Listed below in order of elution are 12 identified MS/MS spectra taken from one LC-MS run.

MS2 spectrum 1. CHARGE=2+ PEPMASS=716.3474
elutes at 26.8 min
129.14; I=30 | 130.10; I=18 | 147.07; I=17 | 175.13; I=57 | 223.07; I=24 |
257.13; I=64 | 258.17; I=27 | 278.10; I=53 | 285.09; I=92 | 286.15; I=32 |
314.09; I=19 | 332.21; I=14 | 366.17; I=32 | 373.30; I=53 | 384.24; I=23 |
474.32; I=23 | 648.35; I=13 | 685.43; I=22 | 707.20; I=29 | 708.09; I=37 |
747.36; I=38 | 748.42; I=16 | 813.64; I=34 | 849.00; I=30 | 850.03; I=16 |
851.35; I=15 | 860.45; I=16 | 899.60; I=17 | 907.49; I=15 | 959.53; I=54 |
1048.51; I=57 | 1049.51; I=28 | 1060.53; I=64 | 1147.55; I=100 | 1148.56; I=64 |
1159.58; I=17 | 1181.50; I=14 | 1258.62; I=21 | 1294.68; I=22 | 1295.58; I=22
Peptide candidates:
1. HFVGMLPEKDCR: 90%
Fragment ions:
- y1, 175.13
- a2, 257.13
- y2, 278.10
- b2, 285.09
- b3-H2O, 366.17
- b3, 384.24
- b6, 685.43
- prec-H2O^2, 707.20
- y6, 747.36
- y6 isotope, 748.42
- y7, 860.45
- y9, 1048.51
- y9 isotope, 1049.51
- y10, 1147.55
- y10 isotope, 1148.56
- y11, 1294.68
- y11 isotope, 1295.58

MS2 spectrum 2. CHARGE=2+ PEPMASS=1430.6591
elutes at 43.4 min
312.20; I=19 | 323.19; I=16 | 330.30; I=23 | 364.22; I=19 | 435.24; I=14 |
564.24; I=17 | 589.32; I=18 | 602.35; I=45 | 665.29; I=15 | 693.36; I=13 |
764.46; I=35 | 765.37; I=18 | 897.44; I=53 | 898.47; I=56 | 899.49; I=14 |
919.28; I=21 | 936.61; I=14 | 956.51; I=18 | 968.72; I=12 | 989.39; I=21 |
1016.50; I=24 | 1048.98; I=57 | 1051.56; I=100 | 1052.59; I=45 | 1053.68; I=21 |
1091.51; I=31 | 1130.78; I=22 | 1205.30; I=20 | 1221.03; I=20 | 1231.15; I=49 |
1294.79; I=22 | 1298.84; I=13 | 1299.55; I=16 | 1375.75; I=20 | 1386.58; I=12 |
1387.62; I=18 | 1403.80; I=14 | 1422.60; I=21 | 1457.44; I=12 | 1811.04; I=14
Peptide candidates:
1. VTEAPCYPGAPSTEASGQTGPQEPTSARA: 90%
Fragment ions:
- b3-H2O, 312.20
- b3, 330.30
- y6, 602.35
- b7, 764.46
- b7 isotope, 765.37
- y19^2, 936.61
- y9, 956.51
- b10, 989.39
- y22^2, 1048.98
- y23^2, 1130.78
- y13, 1299.55
- y14, 1386.58
- b14, 1403.80
- prec-NH3^2, 1422.60

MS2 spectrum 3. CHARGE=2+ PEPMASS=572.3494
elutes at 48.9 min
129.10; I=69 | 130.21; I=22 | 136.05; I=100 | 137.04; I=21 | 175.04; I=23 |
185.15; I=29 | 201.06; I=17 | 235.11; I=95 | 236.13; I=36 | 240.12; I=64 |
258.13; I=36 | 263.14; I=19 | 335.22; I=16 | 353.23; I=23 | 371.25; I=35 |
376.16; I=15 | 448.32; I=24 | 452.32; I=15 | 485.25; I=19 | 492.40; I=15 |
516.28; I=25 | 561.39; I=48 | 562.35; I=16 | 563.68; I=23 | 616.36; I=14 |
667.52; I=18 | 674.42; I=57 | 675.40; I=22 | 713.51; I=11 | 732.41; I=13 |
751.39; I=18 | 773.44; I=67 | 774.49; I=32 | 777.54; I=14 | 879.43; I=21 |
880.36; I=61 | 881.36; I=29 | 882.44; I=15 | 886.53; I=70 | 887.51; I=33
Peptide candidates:
1. EKIVILLCGR: 90%
Fragment ions:
- y1, 175.04
- b2-H2O, 240.12
- b2, 258.13
- y3, 335.22
- b3-H2O, 353.23
- b3, 371.25
- y4, 448.32
- b4-H2O, 452.32
- b9^2, 485.25
- y5, 561.39
- y5 isotope, 562.35
- prec-H2O^2, 563.68
- y6, 674.42
- y6 isotope, 675.40
- y7, 773.44
- y7 isotope, 774.49
- y8, 886.53
- y8 isotope, 887.51

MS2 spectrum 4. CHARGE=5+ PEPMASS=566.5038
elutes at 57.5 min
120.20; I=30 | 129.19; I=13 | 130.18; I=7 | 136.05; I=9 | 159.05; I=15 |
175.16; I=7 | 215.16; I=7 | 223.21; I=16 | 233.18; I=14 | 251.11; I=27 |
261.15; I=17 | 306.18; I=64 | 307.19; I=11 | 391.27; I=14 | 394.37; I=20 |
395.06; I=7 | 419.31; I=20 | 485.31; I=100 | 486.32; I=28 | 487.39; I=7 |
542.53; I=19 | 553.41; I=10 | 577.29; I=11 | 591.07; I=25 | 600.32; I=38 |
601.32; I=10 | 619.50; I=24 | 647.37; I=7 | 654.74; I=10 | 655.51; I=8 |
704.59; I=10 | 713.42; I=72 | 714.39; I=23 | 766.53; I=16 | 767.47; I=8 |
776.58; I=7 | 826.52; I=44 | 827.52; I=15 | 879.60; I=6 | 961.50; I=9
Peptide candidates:
1. HLPDNECIEKVEIAGPGFINVHLRK: 90%
Fragment ions:
- imm F, 120.20
- y1-H2O, 129.19
- a2, 223.21
- b2-H2O, 233.18
- b2, 251.11
- y9^2, 542.53
- y4, 553.41
- b5, 577.29
- y10^2, 591.07
- y11^2, 619.50
- y12^2, 654.74
- b12^2, 704.59
- y6, 766.53
- y6 isotope, 767.47
- y7, 879.60

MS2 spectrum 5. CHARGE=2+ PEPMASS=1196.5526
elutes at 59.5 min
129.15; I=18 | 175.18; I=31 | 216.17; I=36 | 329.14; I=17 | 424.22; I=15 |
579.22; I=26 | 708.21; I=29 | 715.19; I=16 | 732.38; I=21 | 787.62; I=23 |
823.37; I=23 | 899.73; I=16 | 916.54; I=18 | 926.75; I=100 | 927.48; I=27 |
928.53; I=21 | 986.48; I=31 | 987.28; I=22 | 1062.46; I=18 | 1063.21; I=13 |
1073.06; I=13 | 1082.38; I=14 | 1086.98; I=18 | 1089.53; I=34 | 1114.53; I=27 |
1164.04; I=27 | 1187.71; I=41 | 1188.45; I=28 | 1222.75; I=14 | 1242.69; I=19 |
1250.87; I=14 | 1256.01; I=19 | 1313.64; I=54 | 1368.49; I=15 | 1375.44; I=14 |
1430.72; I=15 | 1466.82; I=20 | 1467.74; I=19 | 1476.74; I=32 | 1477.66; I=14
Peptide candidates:
1. SQICDNAALYAQKYDEEFQR: 90%
Fragment ions:
- y1, 175.18
- b2, 216.17
- b3, 329.14
- y4, 579.22
- b7-NH3, 715.19
- b7, 732.38
- y6, 823.37
- b9, 916.54
- y7, 986.48
- b10-NH3, 1062.46
- y8, 1114.53
- prec-H2O^2, 1187.71
- y9, 1242.69
- y10, 1313.64
- y11, 1476.74
- y11 isotope, 1477.66

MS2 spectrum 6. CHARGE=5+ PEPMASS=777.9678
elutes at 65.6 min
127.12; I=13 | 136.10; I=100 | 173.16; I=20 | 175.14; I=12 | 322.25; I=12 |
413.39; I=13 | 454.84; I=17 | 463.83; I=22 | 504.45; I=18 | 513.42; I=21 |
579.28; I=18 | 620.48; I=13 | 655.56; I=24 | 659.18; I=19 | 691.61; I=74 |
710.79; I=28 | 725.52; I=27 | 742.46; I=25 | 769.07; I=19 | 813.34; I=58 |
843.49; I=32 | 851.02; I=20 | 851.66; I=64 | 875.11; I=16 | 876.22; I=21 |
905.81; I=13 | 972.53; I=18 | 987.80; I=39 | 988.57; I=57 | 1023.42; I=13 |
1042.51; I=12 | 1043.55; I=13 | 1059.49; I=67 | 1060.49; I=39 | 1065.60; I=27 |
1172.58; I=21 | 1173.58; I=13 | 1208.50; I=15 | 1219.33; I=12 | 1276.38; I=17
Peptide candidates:
1. VLQHAASNKLFEGENEHLSSMNNYLSETYQEFR: 90%
Mods: none
Matched intensity: 45%
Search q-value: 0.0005
Order not shown by the fragments: V1-A6, S7-N22, Q30-E31
Fragment ions:
- imm Y, 136.10
- y1, 175.14
- y2, 322.25
- y4, 579.28
- b6, 620.48
- y5, 742.46
- b22^3, 813.34
- y6, 843.49
- b24^3, 905.81
- y7, 972.53
- y8-NH3, 1042.51
- y8, 1059.49
- y8 isotope, 1060.49
- y9, 1172.58
- y9 isotope, 1173.58
- b22^2, 1219.33
- b23^2, 1276.38

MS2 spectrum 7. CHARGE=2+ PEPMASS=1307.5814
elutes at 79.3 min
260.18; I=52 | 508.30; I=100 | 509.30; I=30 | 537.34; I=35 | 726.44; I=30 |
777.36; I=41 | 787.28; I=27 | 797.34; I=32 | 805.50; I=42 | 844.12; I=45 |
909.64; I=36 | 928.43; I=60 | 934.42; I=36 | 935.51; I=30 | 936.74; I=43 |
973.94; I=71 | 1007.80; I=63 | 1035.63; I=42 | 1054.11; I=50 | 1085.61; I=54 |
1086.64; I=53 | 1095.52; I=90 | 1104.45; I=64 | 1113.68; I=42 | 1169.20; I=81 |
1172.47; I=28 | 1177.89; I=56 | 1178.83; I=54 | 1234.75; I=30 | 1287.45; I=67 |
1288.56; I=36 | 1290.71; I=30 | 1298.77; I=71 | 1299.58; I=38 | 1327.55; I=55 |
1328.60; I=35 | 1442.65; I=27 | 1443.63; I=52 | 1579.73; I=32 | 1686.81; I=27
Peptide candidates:
1. LFEFMHETHDGVQDMACDTFIK: 90%
Fragment ions:
- y2, 260.18
- y4, 508.30
- b4, 537.34
- y6, 726.44
- b6-H2O, 787.28
- y7, 797.34
- b6, 805.50
- y8, 928.43
- b7, 934.42
- y17^2, 973.94
- b18^2, 1054.11
- b9, 1172.47
- y20^2 or b20^2, 1177.89
- b21^2, 1234.75
- b10, 1287.45
- b10 isotope, 1288.56
- prec-H2O^2, 1298.77
- y12, 1327.55
- y12 isotope, 1328.60
- y13, 1442.65
- b12, 1443.63
- y14, 1579.73
- b14, 1686.81

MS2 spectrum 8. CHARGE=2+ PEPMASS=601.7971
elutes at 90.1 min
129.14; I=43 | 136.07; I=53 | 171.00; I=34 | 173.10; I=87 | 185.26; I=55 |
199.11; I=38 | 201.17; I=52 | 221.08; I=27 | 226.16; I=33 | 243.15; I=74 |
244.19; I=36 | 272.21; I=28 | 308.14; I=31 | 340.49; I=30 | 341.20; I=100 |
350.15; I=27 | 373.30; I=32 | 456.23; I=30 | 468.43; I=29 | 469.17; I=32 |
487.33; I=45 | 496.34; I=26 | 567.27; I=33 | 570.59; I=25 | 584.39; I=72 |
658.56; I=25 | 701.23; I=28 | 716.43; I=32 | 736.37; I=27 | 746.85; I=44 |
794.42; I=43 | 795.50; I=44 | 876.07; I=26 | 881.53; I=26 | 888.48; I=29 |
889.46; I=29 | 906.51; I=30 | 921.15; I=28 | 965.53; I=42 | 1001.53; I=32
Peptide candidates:
1. QNPFPPLSTVC: 90%
Fragment ions:
- y2, 221.08
- b2-NH3, 226.16
- b2, 243.15
- b4, 487.33
- b5, 584.39
- y7, 716.43
- b7, 794.42
- b8, 881.53

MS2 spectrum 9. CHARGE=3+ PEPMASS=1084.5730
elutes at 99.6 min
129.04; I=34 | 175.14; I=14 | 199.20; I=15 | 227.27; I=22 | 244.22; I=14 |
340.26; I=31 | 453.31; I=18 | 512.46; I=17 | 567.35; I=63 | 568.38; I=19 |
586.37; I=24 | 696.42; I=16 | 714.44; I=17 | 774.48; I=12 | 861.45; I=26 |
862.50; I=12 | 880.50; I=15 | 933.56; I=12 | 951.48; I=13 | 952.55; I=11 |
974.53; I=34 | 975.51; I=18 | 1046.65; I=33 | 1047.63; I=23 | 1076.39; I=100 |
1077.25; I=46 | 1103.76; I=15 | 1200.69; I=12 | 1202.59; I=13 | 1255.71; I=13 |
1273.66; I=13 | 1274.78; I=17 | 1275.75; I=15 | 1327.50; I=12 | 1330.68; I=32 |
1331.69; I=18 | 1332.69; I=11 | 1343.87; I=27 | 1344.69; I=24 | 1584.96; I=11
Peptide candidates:
1. LLILIHDDLPTELCGFQGAEVLSENDLKR: 90%
Fragment ions:
- y1, 175.14
- a2, 199.20
- b2, 227.27
- b3, 340.26
- b4, 453.31
- y6, 774.48
- y7, 861.45
- y7 isotope, 862.50
- b8, 933.56
- y8, 974.53
- y8 isotope, 975.51
- b9, 1046.65
- b9 isotope, 1047.63
- y20^2, 1103.76
- y10, 1202.59
- y11-H2O, 1255.71
- y11, 1273.66
- y12, 1330.68
- y12 isotope, 1331.69
- y24^2, 1343.87

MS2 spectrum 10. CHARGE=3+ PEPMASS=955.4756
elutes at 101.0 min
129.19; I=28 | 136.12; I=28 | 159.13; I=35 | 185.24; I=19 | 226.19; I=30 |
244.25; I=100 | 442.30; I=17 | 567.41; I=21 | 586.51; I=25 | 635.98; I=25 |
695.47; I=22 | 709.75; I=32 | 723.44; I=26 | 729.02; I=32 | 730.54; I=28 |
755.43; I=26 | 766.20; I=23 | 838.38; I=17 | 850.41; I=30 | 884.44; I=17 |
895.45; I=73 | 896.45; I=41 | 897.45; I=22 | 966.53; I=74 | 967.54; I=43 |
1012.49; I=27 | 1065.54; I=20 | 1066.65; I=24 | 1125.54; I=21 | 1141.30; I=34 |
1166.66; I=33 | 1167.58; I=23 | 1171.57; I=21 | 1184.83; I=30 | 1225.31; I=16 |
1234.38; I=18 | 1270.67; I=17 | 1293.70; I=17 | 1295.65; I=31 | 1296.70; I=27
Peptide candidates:
1. ALESAVQHETLNYIGLLDCVAEYQGK: 90%
Fragment ions:
- y1-H2O, 129.19
- imm Y, 136.12
- b2, 185.24
- y6, 695.47
- b13^2, 729.02
- y9, 1012.49
- b10, 1066.65
- y10, 1125.54
- b12, 1293.70
- y12, 1295.65
- y12 isotope, 1296.70

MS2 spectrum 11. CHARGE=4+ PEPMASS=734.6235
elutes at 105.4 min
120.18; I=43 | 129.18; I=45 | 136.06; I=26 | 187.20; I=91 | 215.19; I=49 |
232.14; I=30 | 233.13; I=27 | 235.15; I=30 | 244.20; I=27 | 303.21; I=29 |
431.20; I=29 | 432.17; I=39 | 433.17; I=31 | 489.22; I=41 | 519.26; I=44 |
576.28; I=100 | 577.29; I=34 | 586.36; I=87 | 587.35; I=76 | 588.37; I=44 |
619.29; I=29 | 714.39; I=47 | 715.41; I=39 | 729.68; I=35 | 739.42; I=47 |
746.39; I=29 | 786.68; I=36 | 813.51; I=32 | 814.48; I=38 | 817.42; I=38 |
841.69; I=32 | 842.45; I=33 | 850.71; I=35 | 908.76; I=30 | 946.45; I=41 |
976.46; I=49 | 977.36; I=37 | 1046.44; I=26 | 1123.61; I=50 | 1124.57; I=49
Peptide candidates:
1. HPAGQQLDEFLQLAVDKVEAGLGSGPCR: 90%
Fragment ions:
- imm F, 120.18
- b2, 235.15
- y4, 432.17
- b9^2, 489.22
- y5, 519.26
- y6, 576.28
- y6 isotope, 577.29
- b6, 619.29
- b7-H2O, 714.39
- b13^2, 739.42
- y8, 746.39
- y16^2, 786.68
- y9, 817.42
- y17^2, 850.71
- y10, 946.45
- b9, 976.46
- b9 isotope, 977.36
- b10, 1123.61

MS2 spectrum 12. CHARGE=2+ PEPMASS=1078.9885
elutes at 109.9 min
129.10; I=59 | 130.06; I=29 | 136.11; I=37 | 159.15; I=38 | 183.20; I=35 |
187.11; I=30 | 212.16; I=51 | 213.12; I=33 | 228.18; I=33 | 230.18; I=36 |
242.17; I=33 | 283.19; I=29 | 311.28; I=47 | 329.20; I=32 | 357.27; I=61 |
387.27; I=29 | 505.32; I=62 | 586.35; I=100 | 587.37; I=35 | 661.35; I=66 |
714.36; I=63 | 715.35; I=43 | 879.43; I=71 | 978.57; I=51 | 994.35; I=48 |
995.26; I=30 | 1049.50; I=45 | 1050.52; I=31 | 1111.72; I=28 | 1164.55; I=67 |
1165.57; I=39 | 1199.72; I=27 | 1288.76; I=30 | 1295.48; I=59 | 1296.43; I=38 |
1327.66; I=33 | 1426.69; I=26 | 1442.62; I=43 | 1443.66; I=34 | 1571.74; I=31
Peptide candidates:
1. AASVQEEFMDAVCDGVGLGMK: 90%
Fragment ions:
- y1-H2O, 129.10
- b3-H2O, 212.16
- b3, 230.18
- b4-H2O, 311.28
- b4, 329.20
- y5, 505.32
- b6, 586.35
- b6 isotope, 587.37
- y7, 661.35
- y9, 879.43
- y10, 978.57
- y11, 1049.50
- y11 isotope, 1050.52
- y12, 1164.55
- y12 isotope, 1165.57
- y13, 1295.48
- y13 isotope, 1296.43
- y14, 1442.62
- y14 isotope, 1443.66
- y15, 1571.74

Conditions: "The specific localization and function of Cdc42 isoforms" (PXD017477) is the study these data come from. The sample was prepared from Homo sapiens. GFP-Trap pull-down from transfected HEK cell lysates, on-bead trypsin/LysC digestion, C18 StageTip desalting; nanoLC C18 50 cm, 100 min gradient, Orbitrap Fusion with HCD and ion-trap MS/MS; Sequest HT/Proteome Discoverer search results (.msf). Experimental condition: strain: HEK; material: cell lysate; extract: GFP-Trap immunoprecipitation, on-bead trypsin/LysC digest; time: 2 days after transfection. The protease used was trypsin. Fragmentation was carried out by HCD, with Orbitrap Fusion as the instrument. Fragments were measured at unit resolution, so match them within 0.5 m/z.